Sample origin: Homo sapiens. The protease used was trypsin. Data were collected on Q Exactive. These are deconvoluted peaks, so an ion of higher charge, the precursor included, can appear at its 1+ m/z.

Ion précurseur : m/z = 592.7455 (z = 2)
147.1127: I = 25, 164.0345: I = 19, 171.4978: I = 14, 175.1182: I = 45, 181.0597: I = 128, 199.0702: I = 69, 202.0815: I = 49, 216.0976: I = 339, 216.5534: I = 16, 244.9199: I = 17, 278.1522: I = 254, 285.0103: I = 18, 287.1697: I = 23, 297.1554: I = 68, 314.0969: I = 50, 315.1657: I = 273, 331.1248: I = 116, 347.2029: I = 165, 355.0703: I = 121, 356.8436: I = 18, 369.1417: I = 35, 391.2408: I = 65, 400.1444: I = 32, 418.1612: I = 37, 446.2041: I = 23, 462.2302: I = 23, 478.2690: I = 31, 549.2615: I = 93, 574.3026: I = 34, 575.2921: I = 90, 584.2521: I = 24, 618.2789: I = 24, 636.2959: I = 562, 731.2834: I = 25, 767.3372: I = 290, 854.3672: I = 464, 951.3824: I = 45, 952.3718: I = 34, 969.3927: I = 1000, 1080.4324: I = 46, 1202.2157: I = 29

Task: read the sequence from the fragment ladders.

Precursor m/z = 592.7455, charge = 2+, neutral mass = 1183.476 Da.

y-ion ladder, read starting at the C-terminus, from H2O plus a proton (19.018):
y1 175.1182: +156.1004 = R
y3 347.2029: +172.0847 = a mass that would fit A + T
y4 462.2302: +115.0273 = D
y5 549.2615: +87.0313 = S
y6 636.2959: +87.0344 = S
y7 767.3372: +131.0413 = M
y8 854.3672: +87.0300 = S
y9 969.3927: +115.0255 = D
How far from the last y ion to MH+? 215.09 = a mass that would fit N + T, or Q + S

We read the b series from the N-terminus, starting from a proton (1.007):
b2 216.0976: +215.0903 = a mass that would fit N + T, or Q + S
b3 331.1248: +115.0272 = D
b4 418.1612: +87.0364 = S

These singly charged ions give only part of the sequence: <215.0903>DSMSSD<172.0847>R.

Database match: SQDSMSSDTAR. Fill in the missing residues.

215.0903 = SQ (calculated 215.091)
172.0847 = TA (calculated 172.085)
Whole peptide: calculated 1183.478 Da, measured 1183.476.

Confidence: 99%
Ion assignments: 175.1182 (y1); 199.0702 (b2-NH3); 216.0976 (b2); 314.0969 (b3-NH3); 331.1248 (b3); 347.2029 (y3); 400.1444 (b4-H2O); 418.1612 (b4); 462.2302 (y4); 549.2615 (y5); 618.2789 (y6-H2O); 636.2959 (y6); 767.3372 (y7); 854.3672 (y8); 951.3824 (y9-H2O); 952.3718 (y9-NH3); 969.3927 (y9); 1080.4324 (y10-NH3)